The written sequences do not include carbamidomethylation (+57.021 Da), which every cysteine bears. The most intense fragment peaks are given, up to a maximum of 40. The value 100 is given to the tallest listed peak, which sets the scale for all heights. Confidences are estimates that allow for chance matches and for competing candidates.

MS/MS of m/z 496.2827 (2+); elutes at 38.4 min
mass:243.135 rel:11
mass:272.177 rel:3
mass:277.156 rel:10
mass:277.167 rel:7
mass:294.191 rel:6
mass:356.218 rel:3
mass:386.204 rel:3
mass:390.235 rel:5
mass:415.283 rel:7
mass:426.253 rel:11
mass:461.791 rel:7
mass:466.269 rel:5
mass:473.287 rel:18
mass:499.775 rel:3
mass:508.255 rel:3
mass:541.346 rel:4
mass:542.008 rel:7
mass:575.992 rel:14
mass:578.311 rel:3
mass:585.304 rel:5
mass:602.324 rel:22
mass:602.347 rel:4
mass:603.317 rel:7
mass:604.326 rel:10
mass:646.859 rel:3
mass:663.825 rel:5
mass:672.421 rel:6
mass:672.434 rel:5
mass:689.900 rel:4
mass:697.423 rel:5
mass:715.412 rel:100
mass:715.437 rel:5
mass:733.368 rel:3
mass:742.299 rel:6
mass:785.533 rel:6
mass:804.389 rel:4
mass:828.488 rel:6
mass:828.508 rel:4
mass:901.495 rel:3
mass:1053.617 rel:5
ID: YLLEANIR
Confidence: 0.50
Runners-up: YLLEANLR [0.50]
Annotation under the best match: 243.135 int. LE; 277.156 b2; 356.218 int. LLE; 390.235 b3; 473.287 y4; 585.304 y5-17; 602.324 y5; 715.412 y6; 828.488 y7

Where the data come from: Digestion of the proteins employed trypsin. Mass spectrometer used: timsTOF Pro.